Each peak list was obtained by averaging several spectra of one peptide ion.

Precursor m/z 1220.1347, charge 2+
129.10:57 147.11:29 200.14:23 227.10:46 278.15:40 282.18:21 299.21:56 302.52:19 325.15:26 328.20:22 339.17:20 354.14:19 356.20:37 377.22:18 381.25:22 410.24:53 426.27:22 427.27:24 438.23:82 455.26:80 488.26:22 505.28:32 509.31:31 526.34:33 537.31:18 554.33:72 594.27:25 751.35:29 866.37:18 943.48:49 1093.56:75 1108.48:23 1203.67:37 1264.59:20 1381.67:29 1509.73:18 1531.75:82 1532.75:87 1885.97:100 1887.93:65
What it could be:
- GGLVQVPEKPGLGVEIDMDQVMK, fairly high, 95%
Chemical formula: C106H179N27O34S2
Calculated mass: 2438.2549 Da
Matched intensity: 53%
Protein match: Glucarate dehydratase (gudD, P0AES2)
Peak labels:
129.10 57 y1-H2O
147.11 29 y1
200.14 23 a3
227.10 46 int(PE)
278.15 40 y2
282.18 21 ?
299.21 56 ?
302.52 19 ?
325.15 26 ?
328.20 22 ?
339.17 20 ?
354.14 19 ?
356.20 37 ?
377.22 18 y3
381.25 22 ?
410.24 53 ?
426.27 22 ?
427.27 24 a5
438.23 82 b5-NH3
455.26 80 b5
488.26 22 y4-NH3
505.28 32 y4
509.31 31 ?
526.34 33 a6
537.31 18 ?
554.33 72 b6
594.27 25 ?
751.35 29 y6
866.37 18 y7
943.48 49 y17^2
1093.56 75 ?
1108.48 23 ?
1203.67 37 ?
1264.59 20 y11
1381.67 29 ?
1509.73 18 ?
1531.75 82 y14
1532.75 87 y14 isotope
1885.97 100 ?
1887.93 65 ?

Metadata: Derived from Escherichia coli. Fragmentation used: HCD.